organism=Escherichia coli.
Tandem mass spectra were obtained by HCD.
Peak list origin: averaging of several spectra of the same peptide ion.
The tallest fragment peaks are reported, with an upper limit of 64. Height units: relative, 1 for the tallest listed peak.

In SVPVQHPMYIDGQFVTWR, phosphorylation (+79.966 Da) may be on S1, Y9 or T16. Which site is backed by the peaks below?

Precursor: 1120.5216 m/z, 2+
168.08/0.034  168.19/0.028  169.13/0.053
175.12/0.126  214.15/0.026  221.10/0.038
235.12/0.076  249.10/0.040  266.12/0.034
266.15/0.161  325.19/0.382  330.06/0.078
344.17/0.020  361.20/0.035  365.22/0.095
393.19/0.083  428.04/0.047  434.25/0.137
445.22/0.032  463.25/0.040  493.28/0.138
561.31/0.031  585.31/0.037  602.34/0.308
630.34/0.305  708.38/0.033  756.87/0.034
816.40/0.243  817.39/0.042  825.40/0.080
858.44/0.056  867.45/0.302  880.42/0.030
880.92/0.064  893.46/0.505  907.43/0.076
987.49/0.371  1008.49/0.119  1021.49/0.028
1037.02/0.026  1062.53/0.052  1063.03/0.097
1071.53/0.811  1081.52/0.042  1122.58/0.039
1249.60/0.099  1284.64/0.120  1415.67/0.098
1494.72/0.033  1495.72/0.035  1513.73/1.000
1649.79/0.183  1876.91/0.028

Placement on S1 fits y16++ at 987.49, y10+ at 1284.64 and y13+ at 1649.79; placement on Y9 does not. Judged by y7+ at 893.46, y16++ at 987.49 and y13+ at 1649.79, the fit is to S1 and not to T16. The position is S1, as in S[Phospho]VPVQHPMYIDGQFVTWR.

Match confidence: 0.99
Peaks accounted for: 175.12 y1+, 361.20 y2+, 561.31 y4+, 708.38 y5+, 893.46 y7+, 1008.49 y8+, 1284.64 y10+, 1415.67 y11+, 756.87 y12++, 1649.79 y13+, 1876.91 y15+, 987.49 y16++, 1037.02 y17++, 344.17 y2-NH3+, 445.22 y3-NH3+, 1494.72 y12-H2O+, 880.42 y14-H2O++, 266.15 b3-H3PO4+, 365.22 b4-H3PO4+, 493.28 b5-H3PO4+, 630.34 b6-H3PO4+, 1021.49 b9-H3PO4+, 1249.60 b11-H3PO4+, 1071.53 prec-H3PO4++, 235.12 int. HP, 266.12 int. QH, 325.19 int. PVQ, 1495.72 y12-H2O+ isotope